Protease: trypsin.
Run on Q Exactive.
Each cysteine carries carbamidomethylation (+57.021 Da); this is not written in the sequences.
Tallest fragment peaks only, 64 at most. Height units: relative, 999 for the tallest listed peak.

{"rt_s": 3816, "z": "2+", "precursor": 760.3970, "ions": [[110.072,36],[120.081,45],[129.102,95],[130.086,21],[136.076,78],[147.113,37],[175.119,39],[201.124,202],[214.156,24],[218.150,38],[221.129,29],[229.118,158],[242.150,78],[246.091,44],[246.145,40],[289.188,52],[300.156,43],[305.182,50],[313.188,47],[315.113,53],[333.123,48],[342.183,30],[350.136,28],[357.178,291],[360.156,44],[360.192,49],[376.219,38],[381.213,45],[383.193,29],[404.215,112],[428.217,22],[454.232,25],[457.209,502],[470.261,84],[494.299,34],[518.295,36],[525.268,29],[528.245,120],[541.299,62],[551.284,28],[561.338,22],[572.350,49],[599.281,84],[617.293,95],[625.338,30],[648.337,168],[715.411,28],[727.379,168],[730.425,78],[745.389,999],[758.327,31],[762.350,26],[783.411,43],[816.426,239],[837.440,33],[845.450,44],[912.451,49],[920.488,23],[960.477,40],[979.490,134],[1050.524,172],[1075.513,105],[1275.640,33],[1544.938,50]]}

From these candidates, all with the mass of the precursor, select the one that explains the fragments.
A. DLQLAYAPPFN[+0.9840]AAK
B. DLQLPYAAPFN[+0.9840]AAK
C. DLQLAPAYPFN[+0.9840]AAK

A
How many b and y ions match? 14 for A, 11 for B and 12 for C.

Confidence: very high
Marked peaks: 120.081: imm(F) | 129.102: y1-H2O+ | 130.086: y1-NH3+ | 136.076: imm(Y) | 147.113: y1+ | 201.124: a2+ | 214.156: int(LQ-CO) | 218.150: y2+ | 229.118: b2+ | 242.150: int(LQ) | 289.188: y3+ | 313.188: int(QLA) | 342.183: int(PPF) | 357.178: b3+ | 360.156: int(PFN[+0.9840]) | 404.215: y4+ | 457.209: int(PPFN[+0.9840]) | 470.261: b4+ | 528.245: int(PPFN[+0.9840]A) | 541.299: b5+ | 551.284: y5+ | 599.281: int(PPFN[+0.9840]AA) | 648.337: y6+ | 745.389: y7+ | 816.426: y8+ | 979.490: y9+ | 1050.524: y10+